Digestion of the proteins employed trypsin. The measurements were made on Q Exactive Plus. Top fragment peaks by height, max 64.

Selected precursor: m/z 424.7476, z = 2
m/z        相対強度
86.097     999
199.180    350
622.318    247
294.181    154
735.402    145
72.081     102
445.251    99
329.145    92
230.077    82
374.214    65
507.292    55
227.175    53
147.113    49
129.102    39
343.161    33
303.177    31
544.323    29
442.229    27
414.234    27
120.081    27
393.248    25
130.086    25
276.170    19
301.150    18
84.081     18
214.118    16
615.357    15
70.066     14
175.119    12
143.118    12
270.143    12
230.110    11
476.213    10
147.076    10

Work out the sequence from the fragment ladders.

Neutral precursor mass: 847.481 Da, from m/z 424.7476 at charge 2+.

y series read C-terminus first; origin at water plus a proton (19.018):
y1 147.113: +128.095 = K
y2 294.181: +147.068 = F
y3 393.248: +99.067 = V
y4 507.292: +114.044 = N
y5 622.318: +115.026 = D
y6 735.402: +113.084 = L/I
From the last y ion up to MH+: 113.09 = L/I

The peptide that matches is LLDNVFK, with a calculated mass of 847.480 Da. These steps cannot tell L from I.

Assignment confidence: secure
Peak assignments: {"y1": 147.113, "y2": 294.181, "y3": 393.248, "y4": 507.292, "y5": 622.318, "y6": 735.402, "b2": 227.175, "y1-H2O": 129.102, "y1-NH3": 130.086, "y2-H2O": 276.170, "a2": 199.180, "int(NV)": 214.118, "int(DN)": 230.077, "int(DNV)": 329.145, "int(LDN)": 343.161, "int(LDNV)": 442.229, "int(DNVF)": 476.213, "imm. V": 72.081, "imm. K-NH3": 84.081, "imm. L/I": 86.097, "imm. F": 120.081}